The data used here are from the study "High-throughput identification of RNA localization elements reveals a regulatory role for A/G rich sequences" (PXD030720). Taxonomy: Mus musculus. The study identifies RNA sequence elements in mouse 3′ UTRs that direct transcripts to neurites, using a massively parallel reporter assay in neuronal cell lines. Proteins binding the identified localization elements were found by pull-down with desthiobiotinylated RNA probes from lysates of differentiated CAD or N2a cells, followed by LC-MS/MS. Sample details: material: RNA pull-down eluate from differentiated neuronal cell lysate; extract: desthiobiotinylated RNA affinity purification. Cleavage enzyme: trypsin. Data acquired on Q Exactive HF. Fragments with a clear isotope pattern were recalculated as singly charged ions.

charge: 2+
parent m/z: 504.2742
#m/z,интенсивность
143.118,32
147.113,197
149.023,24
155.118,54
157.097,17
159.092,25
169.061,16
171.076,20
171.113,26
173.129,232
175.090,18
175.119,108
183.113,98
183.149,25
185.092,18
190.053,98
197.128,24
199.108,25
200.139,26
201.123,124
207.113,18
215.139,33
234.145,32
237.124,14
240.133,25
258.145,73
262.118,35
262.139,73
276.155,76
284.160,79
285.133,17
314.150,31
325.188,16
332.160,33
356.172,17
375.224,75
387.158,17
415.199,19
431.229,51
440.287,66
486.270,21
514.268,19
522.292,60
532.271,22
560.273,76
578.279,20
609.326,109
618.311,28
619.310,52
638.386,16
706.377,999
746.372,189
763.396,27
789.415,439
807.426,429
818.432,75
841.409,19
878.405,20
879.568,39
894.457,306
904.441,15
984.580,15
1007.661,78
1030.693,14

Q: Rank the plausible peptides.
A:
1. LSTPSFVEK - confident, 99%

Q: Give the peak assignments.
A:
147.113,y1+
157.097,int(PS-CO)
171.113,int(TP-CO)
173.129,a2+
183.113,b2-H2O+
185.092,int(PS)
199.108,int(TP)
201.123,b2+
258.145,y2-H2O+
276.155,y2+
284.160,b3-H2O+
314.150,int(PSF-H2O)
332.160,int(PSF)
375.224,y3+
431.229,int(PSFV)
522.292,y4+
560.273,int(PSFVE)
609.326,y5+
706.377,y6+
789.415,y7-H2O+
807.426,y7+
894.457,y8+

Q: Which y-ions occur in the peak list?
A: y1, y2, y3, y4, y5, y6, y7 and y8.

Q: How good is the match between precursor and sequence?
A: Theoretical m/z 504.2740; mass error +0.3 ppm.